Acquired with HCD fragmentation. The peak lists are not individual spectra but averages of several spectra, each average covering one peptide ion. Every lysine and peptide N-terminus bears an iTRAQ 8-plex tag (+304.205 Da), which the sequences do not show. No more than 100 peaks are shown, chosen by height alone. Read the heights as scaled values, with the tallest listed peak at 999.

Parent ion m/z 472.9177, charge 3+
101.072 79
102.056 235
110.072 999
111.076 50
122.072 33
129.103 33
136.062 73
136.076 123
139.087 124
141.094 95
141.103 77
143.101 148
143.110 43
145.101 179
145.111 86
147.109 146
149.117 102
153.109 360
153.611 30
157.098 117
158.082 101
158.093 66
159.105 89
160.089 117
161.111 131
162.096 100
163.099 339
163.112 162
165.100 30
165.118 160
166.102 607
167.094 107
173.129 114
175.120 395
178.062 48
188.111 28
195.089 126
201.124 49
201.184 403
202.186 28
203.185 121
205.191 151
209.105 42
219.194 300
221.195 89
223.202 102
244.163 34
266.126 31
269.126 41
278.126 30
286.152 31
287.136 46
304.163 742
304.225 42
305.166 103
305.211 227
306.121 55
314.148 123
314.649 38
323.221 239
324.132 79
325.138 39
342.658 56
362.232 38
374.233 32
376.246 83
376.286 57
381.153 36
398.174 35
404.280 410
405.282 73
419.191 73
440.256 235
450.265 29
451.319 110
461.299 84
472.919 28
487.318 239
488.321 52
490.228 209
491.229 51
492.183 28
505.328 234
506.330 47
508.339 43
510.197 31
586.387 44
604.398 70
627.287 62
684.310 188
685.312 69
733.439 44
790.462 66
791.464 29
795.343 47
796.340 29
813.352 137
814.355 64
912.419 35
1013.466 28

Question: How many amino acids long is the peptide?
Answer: It has 10 residues.

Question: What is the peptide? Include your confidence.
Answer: VTVEGHADER, very strong

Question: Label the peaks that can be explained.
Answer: 102.056 [immonium E], 110.072 [immonium H], 111.076 [immonium H 13C], 158.093 [y1-NH3], 175.120 [y1], 266.126 [internal-GHA], 286.152 [y2-H2O], 287.136 [y2-NH3], 304.163 [y2], 305.166 [y2 13C], 305.211 [tag ion], 306.121 [internal-EGH-H2O], 314.148 [y5++], 314.649 [y5++ 13C], 324.132 [internal-EGH], 325.138 [internal-EGH 13C], 342.658 [y6++], 376.286 [a1], 381.153 [internal-GHAD], 398.174 [y7-H2O++], 404.280 [b1], 405.282 [b1 13C], 419.191 [y3], 472.919 [p+++], 487.318 [b2-H2O], 488.321 [b2-H2O 13C], 490.228 [y4], 491.229 [y4 13C], 505.328 [b2], 506.330 [b2 13C], 586.387 [b3-H2O], 604.398 [b3], 627.287 [y5], 684.310 [y6], 685.312 [y6 13C], 733.439 [b4], 790.462 [b5], 791.464 [b5 13C], 795.343 [y7-H2O], 796.340 [y7-H2O 13C], 813.352 [y7], 814.355 [y7 13C], 912.419 [y8], 1013.466 [y9]